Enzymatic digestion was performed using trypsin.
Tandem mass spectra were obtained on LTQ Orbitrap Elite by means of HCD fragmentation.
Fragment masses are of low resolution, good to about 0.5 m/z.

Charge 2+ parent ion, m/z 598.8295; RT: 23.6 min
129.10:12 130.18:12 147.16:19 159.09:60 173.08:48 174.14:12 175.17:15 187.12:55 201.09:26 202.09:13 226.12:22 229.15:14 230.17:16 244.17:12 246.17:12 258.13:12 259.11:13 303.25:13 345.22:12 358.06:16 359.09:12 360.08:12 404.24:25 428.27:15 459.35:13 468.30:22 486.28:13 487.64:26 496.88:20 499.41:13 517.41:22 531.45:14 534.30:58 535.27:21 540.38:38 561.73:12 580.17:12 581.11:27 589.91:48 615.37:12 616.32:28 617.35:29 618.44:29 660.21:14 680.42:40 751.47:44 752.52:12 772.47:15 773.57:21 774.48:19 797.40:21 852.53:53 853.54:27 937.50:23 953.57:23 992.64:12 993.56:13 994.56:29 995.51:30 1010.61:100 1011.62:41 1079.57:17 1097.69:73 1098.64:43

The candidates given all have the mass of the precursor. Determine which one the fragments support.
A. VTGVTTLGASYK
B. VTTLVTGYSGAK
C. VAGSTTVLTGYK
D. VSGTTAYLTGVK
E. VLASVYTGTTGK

Answer: D

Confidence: almost certain, 99%
Peak assignments: y(10) = 1010.61, y(11) = 1097.69, a(2) = 159.09, b(2) = 187.12, y(8) = 852.53, p-H2O++ = 589.91, y(7) = 751.47, y(11) 13C = 1098.64, y(10) 13C = 1011.62, y(6) = 680.42, y(8) 13C = 853.54, y(4) = 404.24, y(9) = 953.57, b(3)-H2O = 226.12, y(5) = 517.41, y(1) = 147.16, y(11)-H2O = 1079.57, b(5)-H2O = 428.27, y(2)-NH3 = 229.15, y(3) = 303.25, y(10)-NH3 = 993.56, b(4) = 345.22, y(2) = 246.17, y(1)-H2O = 129.10, y(7) 13C = 752.52, b(3) = 244.17